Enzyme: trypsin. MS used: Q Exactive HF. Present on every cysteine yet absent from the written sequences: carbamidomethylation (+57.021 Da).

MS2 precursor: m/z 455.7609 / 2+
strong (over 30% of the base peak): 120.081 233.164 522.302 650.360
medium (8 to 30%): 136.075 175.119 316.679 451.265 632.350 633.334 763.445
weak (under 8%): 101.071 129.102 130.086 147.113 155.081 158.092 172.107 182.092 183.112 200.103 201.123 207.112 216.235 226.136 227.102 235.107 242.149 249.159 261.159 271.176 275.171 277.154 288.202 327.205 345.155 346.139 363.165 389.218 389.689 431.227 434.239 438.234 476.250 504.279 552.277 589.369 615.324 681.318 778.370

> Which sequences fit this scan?
FLQAYLR
Match probability: 0.99

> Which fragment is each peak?
175.12 (y1) | 288.20 (y2) | 451.27 (y3) | 522.30 (y4) | 650.36 (y5) | 763.45 (y6) | 261.16 (b2) | 389.22 (b3) | 158.09 (y1-NH3) | 271.18 (y2-NH3) | 434.24 (y3-NH3) | 633.33 (y5-NH3) | 233.16 (a2) | 172.11 (internal QA-CO) | 200.10 (internal QA) | 207.11 (internal AY-CO) | 235.11 (internal AY) | 242.15 (internal LQ) | 249.16 (internal YL-CO) | 277.15 (internal YL) | 363.17 (internal QAY) | 476.25 (internal LQAY) | 101.07 (immonium Q) | 120.08 (immonium F) | 136.08 (immonium Y)